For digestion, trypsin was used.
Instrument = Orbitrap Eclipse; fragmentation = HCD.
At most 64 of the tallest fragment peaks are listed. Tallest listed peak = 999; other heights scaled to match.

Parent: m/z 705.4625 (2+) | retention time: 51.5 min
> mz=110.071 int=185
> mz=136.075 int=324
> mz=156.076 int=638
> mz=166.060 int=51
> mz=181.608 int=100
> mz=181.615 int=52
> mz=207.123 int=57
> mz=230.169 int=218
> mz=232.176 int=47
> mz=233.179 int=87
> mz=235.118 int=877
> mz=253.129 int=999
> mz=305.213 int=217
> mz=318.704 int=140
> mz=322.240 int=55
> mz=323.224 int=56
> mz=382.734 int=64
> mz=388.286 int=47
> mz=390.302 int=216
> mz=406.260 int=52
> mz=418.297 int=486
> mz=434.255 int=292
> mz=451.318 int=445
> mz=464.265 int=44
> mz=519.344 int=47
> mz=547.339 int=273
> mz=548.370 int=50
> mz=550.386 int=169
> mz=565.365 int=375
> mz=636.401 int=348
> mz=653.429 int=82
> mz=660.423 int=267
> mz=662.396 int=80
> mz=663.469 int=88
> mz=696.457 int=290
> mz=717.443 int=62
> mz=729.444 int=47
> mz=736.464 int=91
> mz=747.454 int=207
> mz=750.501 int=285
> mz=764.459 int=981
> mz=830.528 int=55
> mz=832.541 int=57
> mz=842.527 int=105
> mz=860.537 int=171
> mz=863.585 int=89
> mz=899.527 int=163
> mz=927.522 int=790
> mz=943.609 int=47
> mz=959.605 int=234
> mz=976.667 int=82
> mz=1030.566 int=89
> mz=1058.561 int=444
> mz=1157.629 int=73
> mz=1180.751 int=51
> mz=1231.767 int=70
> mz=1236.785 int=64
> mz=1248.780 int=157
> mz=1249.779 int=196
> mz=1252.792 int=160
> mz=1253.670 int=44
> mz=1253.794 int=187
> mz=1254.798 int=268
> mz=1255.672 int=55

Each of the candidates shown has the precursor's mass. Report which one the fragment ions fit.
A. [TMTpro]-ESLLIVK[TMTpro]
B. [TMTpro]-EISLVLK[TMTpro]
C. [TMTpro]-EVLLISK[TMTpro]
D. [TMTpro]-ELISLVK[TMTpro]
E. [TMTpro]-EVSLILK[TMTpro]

Candidate D.

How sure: 0.99
Labelled peaks: 451.318 y1 | 550.386 y2 | 663.469 y3 | 750.501 y4 | 863.585 y5 | 976.667 y6 | 434.255 b1 | 547.339 b2 | 660.423 b3 | 747.454 b4 | 860.537 b5 | 959.605 b6 | 729.444 b4-18 | 842.527 b5-18 | 406.260 a1 | 519.344 a2 | 832.541 a5 | 696.457 precursor-18(2+) | 305.213 intact tag